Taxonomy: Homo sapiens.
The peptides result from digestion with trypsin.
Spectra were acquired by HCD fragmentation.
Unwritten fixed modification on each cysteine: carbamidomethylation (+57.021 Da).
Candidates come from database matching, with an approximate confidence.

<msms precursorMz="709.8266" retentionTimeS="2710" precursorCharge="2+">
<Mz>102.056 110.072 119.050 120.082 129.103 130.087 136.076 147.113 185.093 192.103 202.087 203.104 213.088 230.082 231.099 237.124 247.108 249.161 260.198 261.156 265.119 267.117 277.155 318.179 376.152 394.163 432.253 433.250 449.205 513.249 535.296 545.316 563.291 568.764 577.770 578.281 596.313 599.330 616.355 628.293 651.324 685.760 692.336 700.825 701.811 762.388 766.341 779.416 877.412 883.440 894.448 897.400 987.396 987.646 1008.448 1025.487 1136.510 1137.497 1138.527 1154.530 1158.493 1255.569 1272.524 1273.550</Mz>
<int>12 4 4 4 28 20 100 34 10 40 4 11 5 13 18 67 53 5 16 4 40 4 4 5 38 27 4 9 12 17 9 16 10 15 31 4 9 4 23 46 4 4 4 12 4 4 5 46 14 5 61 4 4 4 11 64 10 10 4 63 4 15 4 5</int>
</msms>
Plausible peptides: {"YTEMDYARAGNK": 0.99}
Mods: none
Molecular formula: C60H91N17O21S
Error: +6.4 ppm
Bonds covered: 10 of 11
Measured neutral mass: 1417.639 Da
Stretches of unproven order: R8-A9
Fragment ions: {"147.113": "y1", "261.156": "y2", "318.179": "y3", "545.316": "y5", "616.355": "y6", "779.416": "y7", "894.448": "y8", "1025.487": "y9", "513.249": "y9(2+)", "1154.530": "y10", "577.770": "y10(2+)", "1255.569": "y11", "628.293": "y11(2+)", "265.119": "b2", "394.163": "b3", "1158.493": "b10", "1272.524": "b11", "129.103": "y1-18", "130.087": "y1-17", "599.330": "y6-17", "762.388": "y7-17", "877.412": "y8-17", "1008.448": "y9-17", "1136.510": "y10-18", "1137.497": "y10-17", "568.764": "y10-18(2+)", "247.108": "b2-18", "376.152": "b3-18", "237.124": "a2", "700.825": "precursor-18(2+)", "203.104": "int(TE-28)", "213.088": "int(TE-18)", "231.099": "int(TE)", "102.056": "imm. E", "136.076": "imm. Y"}